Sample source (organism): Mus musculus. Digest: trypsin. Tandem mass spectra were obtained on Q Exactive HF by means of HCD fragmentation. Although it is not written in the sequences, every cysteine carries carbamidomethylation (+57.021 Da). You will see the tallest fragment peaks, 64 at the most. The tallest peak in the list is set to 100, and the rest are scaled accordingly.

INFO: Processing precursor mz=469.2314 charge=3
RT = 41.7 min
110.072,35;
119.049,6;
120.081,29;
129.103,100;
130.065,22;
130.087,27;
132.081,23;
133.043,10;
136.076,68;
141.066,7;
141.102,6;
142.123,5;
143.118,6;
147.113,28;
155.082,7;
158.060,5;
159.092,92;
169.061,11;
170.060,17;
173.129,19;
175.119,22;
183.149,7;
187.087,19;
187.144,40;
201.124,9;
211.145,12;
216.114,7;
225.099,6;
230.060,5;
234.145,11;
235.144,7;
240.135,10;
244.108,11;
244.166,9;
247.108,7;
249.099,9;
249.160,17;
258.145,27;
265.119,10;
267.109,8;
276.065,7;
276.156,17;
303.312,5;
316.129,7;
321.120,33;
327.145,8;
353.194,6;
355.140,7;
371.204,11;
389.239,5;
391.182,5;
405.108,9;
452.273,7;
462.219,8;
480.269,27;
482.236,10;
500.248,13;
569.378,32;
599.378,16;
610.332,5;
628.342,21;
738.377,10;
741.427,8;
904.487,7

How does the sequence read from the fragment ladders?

Taking the precursor at m/z 469.2314 with its charge of 3+, we get a neutral mass of 1404.672 Da.

y series, C-terminal end first, starting from the mass of water plus a proton (19.018):
y1 147.113: +128.095 = K
y2 234.145: +87.032 = S
y3 371.204: +137.059 = H
y4 500.248: +129.044 = E
y5 628.342: +128.094 = K
y6 741.427: +113.085 = L/I
y7 904.487: +163.060 = Y
Last y ion to whole peptide (MH+): 501.19 = unidentified residues

These singly charged ions give only part of the sequence: [501.19 Da]YLKEHSK. Mass does not tell L from I, so L stands for either.

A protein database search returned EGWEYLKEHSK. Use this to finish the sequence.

EGWE accounts for the 501.19 gap (calc. 501.186).
Whole peptide: calculated 1404.667 Da, measured 1404.672.

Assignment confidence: 99%
Fragment assignments: 129.103 y1-H2O | 159.092 immonium W | 136.076 immonium Y | 110.072 immonium H | 147.113 y1 | 130.087 y1-NH3 | 628.342 y5 | 500.248 y4 | 234.145 y2 | 371.204 y3 | 169.061 b2-H2O | 482.236 y4-H2O | 741.427 y6 | 355.140 b3-H2O | 904.487 y7 | 353.194 y3-H2O | 610.332 y5-H2O